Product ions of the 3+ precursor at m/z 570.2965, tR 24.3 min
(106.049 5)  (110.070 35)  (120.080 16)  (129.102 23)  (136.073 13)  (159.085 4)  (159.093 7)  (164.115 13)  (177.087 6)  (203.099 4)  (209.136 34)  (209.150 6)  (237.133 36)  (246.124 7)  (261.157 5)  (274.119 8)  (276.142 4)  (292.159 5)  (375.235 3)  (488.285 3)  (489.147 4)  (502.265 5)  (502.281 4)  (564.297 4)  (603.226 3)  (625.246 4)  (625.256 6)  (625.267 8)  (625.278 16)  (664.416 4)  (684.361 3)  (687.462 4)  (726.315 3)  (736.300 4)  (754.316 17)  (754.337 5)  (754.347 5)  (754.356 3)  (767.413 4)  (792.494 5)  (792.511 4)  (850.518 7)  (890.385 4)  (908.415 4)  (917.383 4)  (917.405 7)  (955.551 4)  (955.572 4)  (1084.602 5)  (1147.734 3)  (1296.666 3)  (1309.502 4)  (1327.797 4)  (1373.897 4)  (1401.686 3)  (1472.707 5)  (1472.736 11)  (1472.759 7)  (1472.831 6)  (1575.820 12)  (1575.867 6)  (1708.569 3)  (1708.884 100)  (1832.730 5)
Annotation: 106.049 y1 +S | 177.087 y2 +A | 664.416 y6 | 792.494 y7 +K | 955.551 y8 +Y | 1084.602 y9 +E | 1472.736 y12 +SWD | 237.133 b2 +HV | 625.278 b5 +SWD | 754.316 b6 +E | 917.383 b7 +Y | 684.361 y11-H2O 2+ | 736.300 b6-H2O | 1401.686 b11-H2O | 209.136 a2 | 726.315 a6 | 564.297 precursor-H2O 3+ | 1708.884 precursor | 246.124 internal-SW-CO | 261.157 internal-FL | 274.119 internal-SW | 375.235 internal-VKF | 110.070 immonium H | 120.080 immonium F | 136.073 immonium Y | 159.093 immonium W
Call: HVSWDEYKVKFLAS, probability 99%
Elemental formula: C81H117N19O22 | Calculated mass: 1707.8621 Da | Precursor error: +3.3 ppm | From protein: 45 kDa calcium-binding protein (SDF4, Q9BRK5) | Order not fixed by the main ion series: H1-V2, S3-D5, V9-L12

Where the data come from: The sample is from Homo sapiens. The peptides were measured without protease digestion. Acquisition instrument: TripleTOF 5600.